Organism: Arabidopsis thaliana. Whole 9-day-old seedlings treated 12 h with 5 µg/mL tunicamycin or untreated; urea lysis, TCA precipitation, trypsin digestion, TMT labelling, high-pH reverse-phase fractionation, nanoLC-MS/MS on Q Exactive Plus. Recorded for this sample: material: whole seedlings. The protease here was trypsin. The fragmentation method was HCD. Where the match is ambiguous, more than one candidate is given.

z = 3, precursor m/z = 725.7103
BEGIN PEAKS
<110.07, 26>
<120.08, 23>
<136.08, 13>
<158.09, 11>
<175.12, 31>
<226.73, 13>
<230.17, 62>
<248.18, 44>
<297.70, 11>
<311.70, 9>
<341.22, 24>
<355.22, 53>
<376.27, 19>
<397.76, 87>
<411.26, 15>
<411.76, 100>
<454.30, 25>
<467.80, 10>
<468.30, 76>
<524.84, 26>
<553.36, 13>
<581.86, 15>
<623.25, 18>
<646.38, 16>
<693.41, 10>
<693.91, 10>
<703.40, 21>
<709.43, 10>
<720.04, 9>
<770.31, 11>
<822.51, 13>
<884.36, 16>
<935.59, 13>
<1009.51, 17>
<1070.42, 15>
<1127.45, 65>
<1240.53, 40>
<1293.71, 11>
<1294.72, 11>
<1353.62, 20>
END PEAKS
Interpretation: TK[+229.1629]YSIIIGGENFGC[+57.0215]GSSR
Estimated confidence: 85%
Calculated mass: 2174.0993 Da
Precursor error: +4.5 ppm
Matched intensity: 70%
Cleavages seen: 12 of 17
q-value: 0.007
Observed mass: 2174.109 Da
Matched peaks: {"imm. F": 120.08, "imm. Y": 136.08, "y(1)-NH3": 158.09, "y(1)": 175.12, "b(2)(2+)": 230.17, "b(3)(2+)": 311.70, "int(IIGG)": 341.22, "b(4)(2+)": 355.22, "b(5)(2+)": 411.76, "b(6)(2+)": 468.30, "b(7)(2+)": 524.84, "b(8)(2+)": 553.36, "b(9)(2+)": 581.86, "y(6)": 623.25, "b(10)(2+)": 646.38, "b(11)(2+)": 703.40, "b(4)": 709.43, "prec-NH3(3+)": 720.04, "y(7)": 770.31, "b(5)": 822.51, "y(8)": 884.36, "b(6)": 935.59, "y(10)": 1070.42, "y(11)": 1127.45, "y(12)": 1240.53, "y(13)": 1353.62}